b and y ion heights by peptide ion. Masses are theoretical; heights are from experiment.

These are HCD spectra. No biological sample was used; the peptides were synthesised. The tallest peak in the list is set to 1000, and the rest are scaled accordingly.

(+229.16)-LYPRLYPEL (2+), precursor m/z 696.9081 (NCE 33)
1) 132.102(30) "y1"
2) 343.254(570) "b1"
3) 358.197(1000) "y3"
4) 380.239(340) "b4(2+)"
5) 436.781(130) "b5(2+)"
6) 506.318(410) "b2"
7) 518.313(520) "b6(2+)"
8) 521.261(130) "y4"
9) 566.839(170) "b7(2+)"
10) 603.370(10) "b3"
11) 631.361(920) "b8(2+)"
12) 759.471(40) "b4"
13) 790.446(10) "y6"
14) 872.556(20) "b5"
15) 887.499(190) "y7"
16) 1035.619(90) "b6"
17) 1050.562(270) "y8"
18) 1261.714(10) "b8"

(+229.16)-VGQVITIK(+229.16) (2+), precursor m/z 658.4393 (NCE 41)
1) 329.239(490) "b1"
2) 376.276(830) "y1"
3) 386.260(330) "b2"
4) 489.360(340) "y2"
5) 514.319(1000) "b3"
6) 590.407(590) "y3"
7) 613.387(740) "b4"
8) 703.492(330) "y4"
9) 726.471(440) "b5"
10) 802.560(160) "y5"
11) 827.519(340) "b6"
12) 930.619(40) "y6"
13) 940.603(80) "b7"
14) 987.640(200) "y7"

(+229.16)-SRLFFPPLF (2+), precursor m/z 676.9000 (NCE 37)
1) 166.086(30) "y1"
2) 279.170(30) "y2"
3) 367.232(70) "b4(2+)"
4) 376.223(90) "y3"
5) 440.766(240) "b5(2+)"
6) 473.276(350) "y4"
7) 489.292(1000) "b6(2+)"
8) 537.819(510) "b7(2+)"
9) 586.387(20) "b3"
10) 594.361(160) "b8(2+)"
11) 733.456(60) "b4"
12) 880.524(150) "b5"

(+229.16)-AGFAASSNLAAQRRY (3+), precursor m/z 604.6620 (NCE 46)
1) 120.081(370) "imm F"
2) 182.081(20) "y1"
3) 301.207(170) "b1"
4) 338.182(110) "y2"
5) 358.229(290) "b2"
6) 494.283(20) "y3"
7) 505.297(800) "b3"
8) 576.334(1000) "b4"
9) 647.371(460) "b5"
10) 693.379(20) "y5"
11) 734.403(160) "b6"
12) 737.902(30) "b13(2+)"
13) 756.389(20) "y14(2+)"
14) 764.416(40) "y6"
15) 821.435(110) "b7"
16) 935.478(130) "b8"
17) 991.543(10) "y8"
18) 1078.575(20) "y9"
19) 1165.607(10) "y10"

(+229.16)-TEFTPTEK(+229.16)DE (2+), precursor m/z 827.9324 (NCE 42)
1) 331.218(400) "b1"
2) 460.260(1000) "b2"
3) 607.329(670) "b3"
4) 620.345(340) "y3"
5) 708.377(450) "b4"
6) 749.388(140) "y4"
7) 754.406(70) "b9(2+)"
8) 805.429(20) "b5"
9) 850.436(100) "y5"
10) 906.477(50) "b6"
11) 947.488(570) "y6"
12) 1035.520(60) "b7"
13) 1048.536(80) "y7"
14) 1195.604(70) "y8"
15) 1324.647(40) "y9"

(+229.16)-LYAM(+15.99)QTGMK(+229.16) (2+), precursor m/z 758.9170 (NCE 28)
1) 343.254(1000) "b1"
2) 376.276(700) "y1"
3) 506.318(610) "b2"
4) 507.316(130) "y2"
5) 564.338(410) "y3"
6) 577.355(400) "b3"
7) 665.385(450) "y4"
8) 724.390(140) "b4"
9) 793.444(280) "y5"
10) 852.449(160) "b5"
11) 940.479(150) "y6"
12) 1011.516(240) "y7"
13) 1141.558(110) "b8"
14) 1174.580(240) "y8"

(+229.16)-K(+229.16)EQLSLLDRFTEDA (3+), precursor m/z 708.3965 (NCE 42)
1) 205.082(190) "y2"
2) 294.218(260) "b1(2+)"
3) 334.124(20) "y3"
4) 358.739(890) "b2(2+)"
5) 422.768(990) "b3(2+)"
6) 435.172(10) "y4"
7) 479.310(400) "b4(2+)"
8) 522.826(1000) "b5(2+)"
9) 579.368(540) "b6(2+)"
10) 587.428(80) "b1"
11) 635.910(190) "b7(2+)"
12) 693.424(470) "b8(2+)"
13) 716.471(70) "b2"
14) 738.342(390) "y6"
15) 844.529(70) "b3"
16) 853.369(60) "y7"
17) 957.613(40) "b4"
18) 966.453(90) "y8"
19) 1044.645(50) "b5"
20) 1079.537(60) "y9"
21) 1157.729(20) "b6"
22) 1166.569(120) "y10"
23) 1279.653(60) "y11"
24) 1385.840(10) "b8"
25) 1407.711(20) "y12"
26) 1536.754(30) "y13"

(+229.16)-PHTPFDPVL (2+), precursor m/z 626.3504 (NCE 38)
1) 132.102(30) "y1"
2) 231.170(70) "y2"
3) 328.223(150) "y3"
4) 331.695(20) "b4(2+)"
5) 405.229(80) "b5(2+)"
6) 443.250(20) "y4"
7) 462.742(1000) "b6(2+)"
8) 463.243(370) "y8(2+)"
9) 464.282(250) "b2"
10) 511.269(140) "b7(2+)"
11) 565.330(490) "b3"
12) 687.371(20) "y6"
13) 809.451(80) "b5"
14) 924.478(540) "b6"
15) 925.478(200) "y8"

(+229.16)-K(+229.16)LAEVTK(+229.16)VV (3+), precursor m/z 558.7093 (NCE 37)
1) 118.086(60) "y1"
2) 217.155(30) "y2"
3) 294.218(340) "b1(2+)"
4) 350.760(370) "b2(2+)"
5) 386.278(490) "b3(2+)"
6) 450.800(1000) "b4(2+)"
7) 500.334(430) "b5(2+)"
8) 550.858(320) "b6(2+)"
9) 574.413(200) "y3"
10) 587.428(100) "b1"
11) 675.460(340) "y4"
12) 729.487(30) "b7(2+)"
13) 771.549(30) "b3"
14) 774.529(200) "y5"
15) 900.592(110) "b4"
16) 903.571(150) "y6"
17) 974.608(120) "y7"
18) 999.660(60) "b5"
19) 1087.692(90) "y8"
20) 1100.708(50) "b6"

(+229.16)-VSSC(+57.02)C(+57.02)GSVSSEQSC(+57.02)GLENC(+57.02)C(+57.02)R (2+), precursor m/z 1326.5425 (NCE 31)
1) 329.239(680) "b1"
2) 416.271(180) "b2"
3) 609.223(670) "y4"
4) 663.333(280) "b4"
5) 738.266(300) "y5"
6) 823.364(230) "b5"
7) 880.385(270) "b6"
8) 908.371(380) "y7"
9) 967.417(680) "b7"
10) 1066.486(1000) "b8"
11) 1068.402(340) "y8"
12) 1153.518(470) "b9"
13) 1155.434(650) "y9"
14) 1162.427(260) "y20(2+)"
15) 1240.550(250) "b10"
16) 1283.493(690) "y10"
17) 1369.593(670) "b11"
18) 1497.651(530) "b12"
19) 1499.567(440) "y12"
20) 1584.683(280) "b13"
21) 1586.599(630) "y13"
22) 1685.668(250) "y14"
23) 1772.700(260) "y15"
24) 1829.721(240) "y16"

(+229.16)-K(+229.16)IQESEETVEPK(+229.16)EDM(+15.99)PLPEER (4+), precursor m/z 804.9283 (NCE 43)
1) 175.119(957) "y1"
2) 294.218(348) "b1(2+)"
3) 304.162(1000) "y2"
4) 350.760(239) "b2(2+)"
5) 414.789(413) "b3(2+)"
6) 433.204(33) "y3"
7) 479.310(511) "b4(2+)"
8) 522.826(283) "b5(2+)"
9) 530.257(467) "y4"
10) 587.348(630) "b6(2+)"
11) 587.428(239) "b1"
12) 643.341(120) "y5"
13) 651.869(913) "b7(2+)"
14) 696.071(43) "b12(3+)"
15) 700.512(98) "b2"
16) 702.393(500) "b8(2+)"
17) 739.086(33) "b13(3+)"
18) 740.394(380) "y6"
19) 751.927(109) "b9(2+)"
20) 777.428(207) "b14(3+)"
21) 816.448(174) "b10(2+)"
22) 826.440(54) "b15(3+)"
23) 828.571(65) "b3"
24) 887.429(54) "y7"
25) 957.613(65) "b4"
26) 1165.638(43) "b14(2+)"
27) 1173.688(54) "b6"
28) 1302.731(76) "b7"
29) 1403.778(54) "b8"
30) 1502.847(33) "b9"
31) 1521.793(65) "b20(2+)"
32) 1631.889(43) "b10"

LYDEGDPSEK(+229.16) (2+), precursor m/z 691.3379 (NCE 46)
1) 277.155(100) "b2"
2) 376.276(570) "y1"
3) 392.182(80) "b3"
4) 505.318(290) "y2"
5) 592.350(490) "y3"
6) 689.403(1000) "y4"
7) 804.430(20) "y5"
8) 861.452(30) "y6"

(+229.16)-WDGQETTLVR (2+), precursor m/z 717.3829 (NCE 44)
1) 175.119(1000) "y1"
2) 274.187(100) "y2"
3) 387.271(110) "y3"
4) 416.250(220) "b1"
5) 488.319(100) "y4"
6) 531.276(520) "b2"
7) 588.298(170) "b3"
8) 589.367(230) "y5"
9) 716.357(380) "b4"
10) 718.409(60) "y6"
11) 845.399(310) "b5"
12) 903.489(700) "y8"
13) 946.447(160) "b6"
14) 1018.516(150) "y9"
15) 1047.495(130) "b7"
16) 1160.578(40) "b8"

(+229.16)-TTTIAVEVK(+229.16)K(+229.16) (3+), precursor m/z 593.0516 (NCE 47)
1) 331.218(610) "b1"
2) 367.270(60) "y2(2+)"
3) 376.276(930) "y1"
4) 416.805(180) "y3(2+)"
5) 432.266(490) "b2"
6) 481.326(90) "y4(2+)"
7) 530.860(90) "y5(2+)"
8) 533.313(1000) "b3"
9) 566.379(140) "y6(2+)"
10) 622.921(50) "y7(2+)"
11) 646.397(650) "b4"
12) 717.434(810) "b5"
13) 733.534(210) "y2"
14) 816.503(280) "b6"
15) 832.602(130) "y3"
16) 945.545(270) "b7"
17) 961.645(140) "y4"
18) 1044.614(70) "b8"
19) 1060.713(90) "y5"
20) 1131.750(130) "y6"